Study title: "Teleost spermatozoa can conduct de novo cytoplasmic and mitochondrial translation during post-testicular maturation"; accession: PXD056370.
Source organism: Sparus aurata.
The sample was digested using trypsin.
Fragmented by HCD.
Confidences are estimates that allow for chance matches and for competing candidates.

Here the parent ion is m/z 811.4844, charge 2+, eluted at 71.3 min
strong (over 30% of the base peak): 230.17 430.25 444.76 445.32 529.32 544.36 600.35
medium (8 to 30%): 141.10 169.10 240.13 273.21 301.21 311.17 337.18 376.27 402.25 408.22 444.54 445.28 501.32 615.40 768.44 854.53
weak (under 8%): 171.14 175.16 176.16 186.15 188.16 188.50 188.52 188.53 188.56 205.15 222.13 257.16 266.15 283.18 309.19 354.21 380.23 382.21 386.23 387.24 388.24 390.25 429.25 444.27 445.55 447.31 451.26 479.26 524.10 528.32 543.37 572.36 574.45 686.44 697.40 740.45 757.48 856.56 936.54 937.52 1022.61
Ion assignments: internal-AP-CO 141.10, internal-AP 169.10, tag ion 230.17, internal-APA 240.13, internal-PAP 266.15, a1 273.21, b1 301.21, internal-APAA 311.17, internal-APAP 337.18, y1 376.27, a2 402.25, internal-PAPAA 408.22, b2 430.25, y2 447.31, internal-PAPAAA 479.26, a3 501.32, b3 529.32, y3 544.36, a4 572.36, b4 600.35, y4 615.40, y5 686.44, b5 697.40, y6-NH3 740.45, b6 768.44, y7 854.53, y9 1022.61
Peptide: [+229.1629]-AEVAPAPAAAPAK[+229.1629] - firm
PTMs: a TMT 6/10/11-plex tag on the N-terminus and a TMT 6/10/11-plex tag on K13; Precursor error: -3.8 ppm; Bond coverage: 11 of 12; Neutral mass: 1620.954 Da